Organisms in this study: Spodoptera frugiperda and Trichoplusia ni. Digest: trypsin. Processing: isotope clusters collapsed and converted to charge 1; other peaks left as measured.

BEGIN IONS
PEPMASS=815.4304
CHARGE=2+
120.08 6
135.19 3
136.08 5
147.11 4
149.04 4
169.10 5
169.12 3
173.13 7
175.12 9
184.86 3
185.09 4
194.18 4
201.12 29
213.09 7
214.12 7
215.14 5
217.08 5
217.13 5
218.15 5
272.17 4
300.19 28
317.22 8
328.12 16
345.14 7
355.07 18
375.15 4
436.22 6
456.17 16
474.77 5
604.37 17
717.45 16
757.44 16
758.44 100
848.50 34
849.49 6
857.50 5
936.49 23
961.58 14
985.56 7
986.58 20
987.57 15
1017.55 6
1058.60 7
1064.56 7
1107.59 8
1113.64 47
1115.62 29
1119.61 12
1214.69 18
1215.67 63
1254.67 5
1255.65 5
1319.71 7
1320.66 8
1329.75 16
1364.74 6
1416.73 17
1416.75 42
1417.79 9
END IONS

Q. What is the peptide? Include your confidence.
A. VNPDDQLMLSSLVAK [0.99]

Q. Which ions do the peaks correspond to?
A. 147.11 (y1) | 218.15 (y2) | 317.22 (y3) | 604.37 (y6) | 717.45 (y7) | 848.50 (y8) | 961.58 (y9) | 1319.71 (y12) | 1416.73 (y13) | 214.12 (b2) | 201.12 (y2-NH3) | 300.19 (y3-NH3) | 328.12 (int(PDD)) | 456.17 (int(PDDQ))

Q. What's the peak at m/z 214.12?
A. m/z 214.12 corresponds to b2, i.e. the first 2 residues (VN), charge 1+.

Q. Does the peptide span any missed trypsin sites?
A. No missed cleavages.